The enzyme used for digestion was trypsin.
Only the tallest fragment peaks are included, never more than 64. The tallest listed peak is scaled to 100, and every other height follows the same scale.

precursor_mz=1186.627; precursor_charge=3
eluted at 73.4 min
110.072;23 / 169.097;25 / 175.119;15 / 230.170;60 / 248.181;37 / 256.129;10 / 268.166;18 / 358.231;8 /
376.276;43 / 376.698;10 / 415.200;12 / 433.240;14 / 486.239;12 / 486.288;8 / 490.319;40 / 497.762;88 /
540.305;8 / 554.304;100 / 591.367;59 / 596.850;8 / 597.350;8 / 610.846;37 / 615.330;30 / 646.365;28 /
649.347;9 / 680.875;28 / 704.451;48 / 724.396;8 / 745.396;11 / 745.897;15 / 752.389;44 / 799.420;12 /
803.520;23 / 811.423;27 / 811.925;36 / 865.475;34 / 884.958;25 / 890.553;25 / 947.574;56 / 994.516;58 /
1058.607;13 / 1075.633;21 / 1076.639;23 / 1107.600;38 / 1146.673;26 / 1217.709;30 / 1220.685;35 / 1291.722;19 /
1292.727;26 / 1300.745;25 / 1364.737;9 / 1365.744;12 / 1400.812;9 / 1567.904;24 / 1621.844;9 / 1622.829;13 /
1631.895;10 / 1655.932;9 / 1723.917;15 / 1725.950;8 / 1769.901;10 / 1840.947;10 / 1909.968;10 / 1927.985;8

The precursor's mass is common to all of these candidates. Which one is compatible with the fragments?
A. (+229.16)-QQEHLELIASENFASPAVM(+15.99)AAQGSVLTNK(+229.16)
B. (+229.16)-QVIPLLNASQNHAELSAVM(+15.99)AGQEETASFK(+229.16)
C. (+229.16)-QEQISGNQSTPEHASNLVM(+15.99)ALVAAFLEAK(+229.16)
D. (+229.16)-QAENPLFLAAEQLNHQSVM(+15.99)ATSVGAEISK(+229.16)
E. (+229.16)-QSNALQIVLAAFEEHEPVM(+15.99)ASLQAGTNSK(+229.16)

Option A. b and y ions matched in the spectrum: 30 for A, 2 for B, 3 for C, 2 for D and 2 for E.

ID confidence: secure
Peaks accounted for:
110.072,imm(H)
169.097,PA internal
230.170,cleaved tag
256.129,ASP internal
268.166,PAV internal
358.231,b1
376.276,y1
376.698,b4++
415.200,PAVM(+15.99) internal
433.240,b5++
486.239,PAVM(+15.99)A internal
486.288,b2
490.319,y2
497.762,b6++
554.304,b7++
591.367,y3
610.846,b8++
615.330,b3
646.365,b9++
680.875,b10-H2O++
704.451,y4
724.396,a4
745.396,b11-H2O++
745.897,b11-H2O++ M+1
752.389,b4
803.520,y5
811.423,b12++
811.925,b12++ M+1
865.475,b5
884.958,b13++
890.553,y6
947.574,y7
994.516,b6
1058.607,y8-NH3
1075.633,y8
1076.639,y8 M+1
1107.600,b7
1146.673,y9
1217.709,y10
1220.685,b8
1291.722,b9
1292.727,b9 M+1
1300.745,y11-CH4SO
1364.737,y11
1365.744,y11 M+1
1567.904,y14-CH4SO
1621.844,b12
1631.895,y14